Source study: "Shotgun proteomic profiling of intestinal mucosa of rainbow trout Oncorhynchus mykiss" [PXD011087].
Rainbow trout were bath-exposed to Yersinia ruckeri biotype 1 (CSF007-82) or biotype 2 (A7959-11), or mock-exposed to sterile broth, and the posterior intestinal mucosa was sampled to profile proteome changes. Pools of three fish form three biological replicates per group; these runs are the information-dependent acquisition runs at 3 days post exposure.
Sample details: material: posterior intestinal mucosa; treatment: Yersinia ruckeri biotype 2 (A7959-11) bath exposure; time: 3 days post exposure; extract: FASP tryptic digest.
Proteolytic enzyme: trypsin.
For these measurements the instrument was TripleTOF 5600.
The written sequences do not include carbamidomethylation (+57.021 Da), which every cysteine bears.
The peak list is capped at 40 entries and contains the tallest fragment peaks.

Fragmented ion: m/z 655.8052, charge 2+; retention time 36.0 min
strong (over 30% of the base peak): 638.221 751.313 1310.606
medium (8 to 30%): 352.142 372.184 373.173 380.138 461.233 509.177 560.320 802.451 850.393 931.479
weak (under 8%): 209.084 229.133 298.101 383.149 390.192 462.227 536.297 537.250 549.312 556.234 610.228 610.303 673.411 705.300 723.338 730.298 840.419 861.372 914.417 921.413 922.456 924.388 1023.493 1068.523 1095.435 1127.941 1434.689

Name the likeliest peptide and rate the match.
[-17.0265]-QMHEELVAQDK (0.99)

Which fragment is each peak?
y(3) +QDK = 390.19; y(4) +A = 461.23; y(8) = 931.48; y(9) +H = 1068.52; b(3) +[-17.0265]-QMH = 380.14; b(4) +E = 509.18; b(5) +E = 638.22; b(6) +L = 751.31; b(7) +V = 850.39; b(8) +A = 921.41; y(3)-H2O = 372.18; y(3)-NH3 = 373.17; a(3) = 352.14; a(5) = 610.23; parent = 1310.61

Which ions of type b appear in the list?
b3, b4, b5, b6, b7 and b8.

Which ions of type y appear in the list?
y3, y4, y8 and y9.